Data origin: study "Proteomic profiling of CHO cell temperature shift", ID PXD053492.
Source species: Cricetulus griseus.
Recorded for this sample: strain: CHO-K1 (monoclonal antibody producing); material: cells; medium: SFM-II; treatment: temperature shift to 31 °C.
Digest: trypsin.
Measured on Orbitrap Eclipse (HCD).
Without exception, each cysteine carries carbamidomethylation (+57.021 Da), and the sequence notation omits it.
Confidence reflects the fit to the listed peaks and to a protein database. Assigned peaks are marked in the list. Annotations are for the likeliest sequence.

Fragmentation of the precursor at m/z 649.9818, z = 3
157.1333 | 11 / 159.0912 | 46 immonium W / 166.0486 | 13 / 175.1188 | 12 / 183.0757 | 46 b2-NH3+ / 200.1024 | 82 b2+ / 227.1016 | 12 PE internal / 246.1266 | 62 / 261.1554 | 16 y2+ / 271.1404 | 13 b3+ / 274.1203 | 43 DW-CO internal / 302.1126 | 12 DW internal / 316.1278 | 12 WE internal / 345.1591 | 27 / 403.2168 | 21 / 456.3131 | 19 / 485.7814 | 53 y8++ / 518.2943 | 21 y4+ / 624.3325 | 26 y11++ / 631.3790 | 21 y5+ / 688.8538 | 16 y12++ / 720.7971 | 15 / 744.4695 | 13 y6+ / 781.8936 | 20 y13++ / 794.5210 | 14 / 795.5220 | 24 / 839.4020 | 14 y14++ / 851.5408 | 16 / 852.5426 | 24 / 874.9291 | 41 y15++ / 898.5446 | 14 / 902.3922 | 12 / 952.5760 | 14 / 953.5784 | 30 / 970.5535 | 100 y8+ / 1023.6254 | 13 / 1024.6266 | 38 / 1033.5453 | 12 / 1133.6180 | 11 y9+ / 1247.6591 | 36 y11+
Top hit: AQADWEGGYPEIIKENK
Match confidence: 99%
Other candidates: none
Mods: none | Precursor error: -7.1 ppm | Share of listed intensity explained: 63% | Backbone bonds with an ion: 11 of 16 | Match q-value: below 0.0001 | Residues whose order the peaks leave open: A1-Q2, P10-E11, K14-E15, N16-K17